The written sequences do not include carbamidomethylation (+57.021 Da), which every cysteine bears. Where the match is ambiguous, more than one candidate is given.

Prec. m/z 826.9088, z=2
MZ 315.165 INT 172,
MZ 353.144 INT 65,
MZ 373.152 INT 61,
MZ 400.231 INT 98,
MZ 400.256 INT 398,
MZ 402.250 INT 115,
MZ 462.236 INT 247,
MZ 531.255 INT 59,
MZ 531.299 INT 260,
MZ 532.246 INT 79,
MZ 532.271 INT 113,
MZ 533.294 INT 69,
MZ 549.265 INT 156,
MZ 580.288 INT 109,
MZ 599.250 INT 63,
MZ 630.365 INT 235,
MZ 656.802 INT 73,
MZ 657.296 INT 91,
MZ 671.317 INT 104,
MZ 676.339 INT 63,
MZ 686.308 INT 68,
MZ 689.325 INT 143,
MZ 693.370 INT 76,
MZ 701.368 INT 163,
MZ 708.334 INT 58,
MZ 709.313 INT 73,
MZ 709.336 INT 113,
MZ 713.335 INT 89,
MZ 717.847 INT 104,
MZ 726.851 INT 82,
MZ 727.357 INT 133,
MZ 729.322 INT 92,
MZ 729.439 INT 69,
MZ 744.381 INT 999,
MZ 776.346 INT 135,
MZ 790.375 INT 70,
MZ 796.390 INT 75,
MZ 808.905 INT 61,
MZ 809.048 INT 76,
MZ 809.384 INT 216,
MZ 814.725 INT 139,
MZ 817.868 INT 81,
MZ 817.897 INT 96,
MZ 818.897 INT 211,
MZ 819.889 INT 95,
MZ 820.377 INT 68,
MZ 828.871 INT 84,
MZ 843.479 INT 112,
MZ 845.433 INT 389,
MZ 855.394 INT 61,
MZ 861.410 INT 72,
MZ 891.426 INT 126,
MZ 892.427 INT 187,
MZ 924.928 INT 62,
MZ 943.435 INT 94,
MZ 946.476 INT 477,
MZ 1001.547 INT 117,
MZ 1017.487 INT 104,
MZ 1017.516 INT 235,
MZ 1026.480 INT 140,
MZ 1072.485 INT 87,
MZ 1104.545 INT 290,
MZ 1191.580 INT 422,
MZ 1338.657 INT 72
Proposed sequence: TVNFSSATTPNMVQR (confidence 99%)
Molecular formula: C69H113N21O24S | Neutral mass: 1651.803 Da
Fragment matches:
MZ 315.165 INT 172 "b_3",
MZ 353.144 INT 65 "?",
MZ 373.152 INT 61 "?",
MZ 400.231 INT 98 "?",
MZ 400.256 INT 398 "?",
MZ 402.250 INT 115 "y_3",
MZ 462.236 INT 247 "b_4",
MZ 531.255 INT 59 "b_5-18",
MZ 531.299 INT 260 "?",
MZ 532.246 INT 79 "b_5-17",
MZ 532.271 INT 113 "?",
MZ 533.294 INT 69 "y_4",
MZ 549.265 INT 156 "b_5",
MZ 580.288 INT 109 "?",
MZ 599.250 INT 63 "?",
MZ 630.365 INT 235 "?",
MZ 656.802 INT 73 "?",
MZ 657.296 INT 91 "?",
MZ 671.317 INT 104 "?",
MZ 676.339 INT 63 "?",
MZ 686.308 INT 68 "?",
MZ 689.325 INT 143 "b_7-18",
MZ 693.370 INT 76 "?",
MZ 701.368 INT 163 "?",
MZ 708.334 INT 58 "?",
MZ 709.313 INT 73 "?",
MZ 709.336 INT 113 "?",
MZ 713.335 INT 89 "?",
MZ 717.847 INT 104 "y_13-18^2",
MZ 726.851 INT 82 "y_13^2",
MZ 727.357 INT 133 "y_6-17",
MZ 729.322 INT 92 "?",
MZ 729.439 INT 69 "?",
MZ 744.381 INT 999 "y_6",
MZ 776.346 INT 135 "?",
MZ 790.375 INT 70 "b_8-18",
MZ 796.390 INT 75 "?",
MZ 808.905 INT 61 "?",
MZ 809.048 INT 76 "?",
MZ 809.384 INT 216 "?",
MZ 814.725 INT 139 "?",
MZ 817.868 INT 81 "?",
MZ 817.897 INT 96 "precursor-18^2",
MZ 818.897 INT 211 "?",
MZ 819.889 INT 95 "?",
MZ 820.377 INT 68 "?",
MZ 828.871 INT 84 "?",
MZ 843.479 INT 112 "?",
MZ 845.433 INT 389 "y_7",
MZ 855.394 INT 61 "?",
MZ 861.410 INT 72 "?",
MZ 891.426 INT 126 "b_9-18",
MZ 892.427 INT 187 "?",
MZ 924.928 INT 62 "?",
MZ 943.435 INT 94 "?",
MZ 946.476 INT 477 "y_8",
MZ 1001.547 INT 117 "?",
MZ 1017.487 INT 104 "?",
MZ 1017.516 INT 235 "y_9",
MZ 1026.480 INT 140 "?",
MZ 1072.485 INT 87 "?",
MZ 1104.545 INT 290 "y_10",
MZ 1191.580 INT 422 "y_11",
MZ 1338.657 INT 72 "y_12"

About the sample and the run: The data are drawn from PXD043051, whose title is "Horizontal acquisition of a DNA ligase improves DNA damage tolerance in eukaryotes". The sample was sourced from Adineta vaga. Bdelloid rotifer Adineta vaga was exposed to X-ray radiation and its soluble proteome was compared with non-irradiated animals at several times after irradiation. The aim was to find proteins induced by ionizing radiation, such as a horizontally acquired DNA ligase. Enzyme: trypsin. Source instrument: timsTOF Pro.